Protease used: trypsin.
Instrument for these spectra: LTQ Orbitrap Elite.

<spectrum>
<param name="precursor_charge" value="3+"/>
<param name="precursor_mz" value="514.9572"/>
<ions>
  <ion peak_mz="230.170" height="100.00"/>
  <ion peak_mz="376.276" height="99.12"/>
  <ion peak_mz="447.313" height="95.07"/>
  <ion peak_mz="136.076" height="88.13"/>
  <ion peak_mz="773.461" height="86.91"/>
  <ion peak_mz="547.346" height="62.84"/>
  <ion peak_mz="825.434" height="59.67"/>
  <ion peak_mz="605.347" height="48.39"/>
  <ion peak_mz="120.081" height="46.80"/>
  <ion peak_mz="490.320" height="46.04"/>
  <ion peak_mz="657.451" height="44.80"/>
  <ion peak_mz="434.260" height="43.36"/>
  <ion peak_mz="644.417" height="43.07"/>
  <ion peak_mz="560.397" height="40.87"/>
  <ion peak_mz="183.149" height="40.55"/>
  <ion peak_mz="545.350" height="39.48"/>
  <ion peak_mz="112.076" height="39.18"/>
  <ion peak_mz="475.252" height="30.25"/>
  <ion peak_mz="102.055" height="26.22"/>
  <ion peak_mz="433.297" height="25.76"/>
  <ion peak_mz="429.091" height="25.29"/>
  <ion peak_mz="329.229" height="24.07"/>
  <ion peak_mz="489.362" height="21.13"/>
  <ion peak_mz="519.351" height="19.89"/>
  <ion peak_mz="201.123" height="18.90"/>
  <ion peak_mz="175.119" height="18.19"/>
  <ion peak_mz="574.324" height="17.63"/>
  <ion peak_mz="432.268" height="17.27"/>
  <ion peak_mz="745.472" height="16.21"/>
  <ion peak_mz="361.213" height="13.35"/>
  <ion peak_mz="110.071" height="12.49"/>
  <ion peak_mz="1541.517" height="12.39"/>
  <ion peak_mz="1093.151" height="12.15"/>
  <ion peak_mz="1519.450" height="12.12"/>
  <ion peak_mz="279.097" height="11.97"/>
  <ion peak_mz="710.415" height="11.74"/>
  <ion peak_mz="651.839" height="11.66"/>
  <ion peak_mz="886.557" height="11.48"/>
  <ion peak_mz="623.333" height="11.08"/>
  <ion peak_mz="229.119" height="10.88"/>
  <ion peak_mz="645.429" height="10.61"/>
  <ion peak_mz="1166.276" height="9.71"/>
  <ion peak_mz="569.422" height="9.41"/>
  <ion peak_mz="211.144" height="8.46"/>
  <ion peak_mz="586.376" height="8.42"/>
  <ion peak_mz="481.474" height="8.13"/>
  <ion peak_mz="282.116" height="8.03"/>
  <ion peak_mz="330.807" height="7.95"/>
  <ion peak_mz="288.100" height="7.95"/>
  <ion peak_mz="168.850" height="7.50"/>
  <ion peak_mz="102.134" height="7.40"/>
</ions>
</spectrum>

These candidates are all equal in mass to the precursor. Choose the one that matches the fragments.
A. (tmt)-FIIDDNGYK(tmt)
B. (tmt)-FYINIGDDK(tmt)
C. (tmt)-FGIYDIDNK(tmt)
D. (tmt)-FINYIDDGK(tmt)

C fits best. Compare the matched b and y ions: 4 for A, 1 for B, 7 for C and 3 for D.

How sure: confident
Annotated peaks:
  120.081 immonium F
  136.076 immonium Y
  230.170 intact tag
  376.276 y(1)
  434.260 b(2)
  490.320 y(2)
  519.351 a(3)
  547.346 b(3)
  605.347 y(3)
  710.415 b(4)
  825.434 b(5)